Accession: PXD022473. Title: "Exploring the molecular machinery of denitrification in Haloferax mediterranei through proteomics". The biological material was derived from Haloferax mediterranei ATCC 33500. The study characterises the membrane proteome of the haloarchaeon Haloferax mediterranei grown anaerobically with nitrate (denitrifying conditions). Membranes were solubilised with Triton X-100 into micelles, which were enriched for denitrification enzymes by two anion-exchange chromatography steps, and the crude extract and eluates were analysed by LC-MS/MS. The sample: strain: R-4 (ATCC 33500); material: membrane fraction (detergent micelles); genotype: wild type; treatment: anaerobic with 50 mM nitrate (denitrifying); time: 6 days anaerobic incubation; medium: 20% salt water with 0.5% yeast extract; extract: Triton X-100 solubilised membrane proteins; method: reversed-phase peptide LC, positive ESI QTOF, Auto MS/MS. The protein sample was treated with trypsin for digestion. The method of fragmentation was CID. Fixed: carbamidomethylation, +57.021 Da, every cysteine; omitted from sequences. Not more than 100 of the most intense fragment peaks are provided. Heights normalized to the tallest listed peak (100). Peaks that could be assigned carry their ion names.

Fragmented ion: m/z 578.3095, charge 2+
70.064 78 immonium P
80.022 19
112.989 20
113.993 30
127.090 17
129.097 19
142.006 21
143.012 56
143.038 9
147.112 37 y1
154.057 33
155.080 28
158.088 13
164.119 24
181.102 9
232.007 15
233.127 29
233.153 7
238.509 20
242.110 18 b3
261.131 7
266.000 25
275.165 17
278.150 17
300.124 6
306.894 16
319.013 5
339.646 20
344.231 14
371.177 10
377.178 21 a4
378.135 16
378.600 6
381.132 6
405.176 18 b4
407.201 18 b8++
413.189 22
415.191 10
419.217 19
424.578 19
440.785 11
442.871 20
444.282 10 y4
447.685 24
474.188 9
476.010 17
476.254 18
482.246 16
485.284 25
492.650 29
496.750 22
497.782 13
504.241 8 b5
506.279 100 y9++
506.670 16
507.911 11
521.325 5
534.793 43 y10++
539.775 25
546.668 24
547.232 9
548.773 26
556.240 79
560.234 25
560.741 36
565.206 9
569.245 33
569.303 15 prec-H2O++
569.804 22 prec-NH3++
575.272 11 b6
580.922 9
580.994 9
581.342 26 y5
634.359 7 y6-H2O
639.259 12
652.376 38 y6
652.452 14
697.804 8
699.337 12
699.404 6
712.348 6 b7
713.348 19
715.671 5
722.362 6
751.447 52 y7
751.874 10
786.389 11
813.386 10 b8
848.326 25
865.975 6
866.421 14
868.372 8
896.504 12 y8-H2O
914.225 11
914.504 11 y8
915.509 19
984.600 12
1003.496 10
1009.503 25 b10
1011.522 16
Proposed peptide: SGPYVAHTPVK, 99%
Modified residues: none; Calculated mass: 1154.6084 Da; Observed mass: 1154.604 Da